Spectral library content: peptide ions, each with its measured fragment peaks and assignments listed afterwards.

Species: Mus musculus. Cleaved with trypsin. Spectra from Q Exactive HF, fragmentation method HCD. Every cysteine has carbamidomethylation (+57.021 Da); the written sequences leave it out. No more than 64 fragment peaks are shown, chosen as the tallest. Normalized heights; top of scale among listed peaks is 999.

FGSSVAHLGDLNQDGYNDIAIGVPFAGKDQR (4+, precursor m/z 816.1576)
110.0718	66	immonium H
120.0812	598	immonium F
129.1026	173	?
136.0759	223	immonium Y
143.1182	66	?
147.1131	80	?
157.1339	65	internal-IA-CO
173.1288	74	?
175.1192	234	y1
177.1025	76	a2
185.1289	70	internal-IA
193.0976	67	?
201.1236	101	?
202.0823	60	internal-ND-CO
205.0974	119	b2
217.1337	56	?
218.1502	109	?
228.1346	55	internal-LN
230.0773	75	internal-ND
242.1502	108	internal-AIG
243.1094	54	internal-NQ
244.0933	70	internal-QD
276.1667	97	?
287.1711	78	?
303.1779	522	y2
313.2235	56	?
315.1665	137	?
331.1978	129	?
331.2340	92	?
339.1666	361	?
343.1614	133	internal-DLN
389.2513	182	?
400.2562	66	?
450.1624	53	internal-DGYN
458.2404	319	?
459.7436	194	y8++
470.2617	56	?
486.2354	564	b10++
488.3204	67	?
574.3761	56	?
599.3203	191	?
603.3218	81	y5
616.3104	64	internal-PFAGKD
674.3593	120	y6
686.3250	56	b7
698.4575	288	?
699.4604	317	?
821.4283	98	y7
826.5154	76	?
827.5195	110	?
918.4809	999	y8
940.5604	80	?
941.5621	169	?
971.4592	110	b10
1017.5448	62	y9
1074.5706	371	y10
1084.5436	83	b11
1087.6281	54	?
1088.6302	150	?
1187.6541	144	y11
1198.5847	62	b12
1202.6559	93	?
1203.6587	308	?
1258.6915	119	y12
Estimated confidence: 0.99

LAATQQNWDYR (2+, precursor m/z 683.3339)
110.0716	163	?
115.0216	116	?
115.0871	49	?
119.0820	76	?
120.0811	86	?
129.1026	260	?
130.0864	110	?
136.0759	169	immonium Y
145.0972	66	?
147.1130	116	?
155.0818	77	?
157.1337	302	a2
159.0916	65	immonium W
160.0429	331	?
162.0390	52	?
167.0814	47	?
169.0322	76	?
173.0923	44	?
175.1192	278	y1
176.0201	322	?
178.0160	49	?
178.0535	999	?
180.0492	67	?
185.0922	47	?
185.1287	493	b2
193.0976	64	?
194.0306	45	?
210.0256	314	?
210.5534	67	?
211.1445	50	?
212.1033	58	?
215.1391	45	?
226.1190	77	?
230.1139	73	?
240.0979	67	?
240.1345	62	?
244.1657	124	?
250.1186	77	?
256.1660	88	b3
260.0413	339	?
260.1965	51	?
261.0251	104	?
262.0370	89	?
268.1660	57	?
278.0515	164	?
278.1139	54	?
303.3058	108	?
321.1555	88	y2-NH3
338.1825	844	y2
354.1406	59	?
355.0693	54	?
425.1825	70	?
453.2093	162	y3
471.0758	50	?
472.0785	58	?
639.2904	86	y4
753.3342	185	y5
863.3807	57	y6-H2O
881.3913	183	y6
992.4236	69	y7-NH3
1009.4484	120	y7
1110.4940	121	y8
1163.5281	51	y9-H2O
1181.5298	114	y9
Estimated confidence: 0.99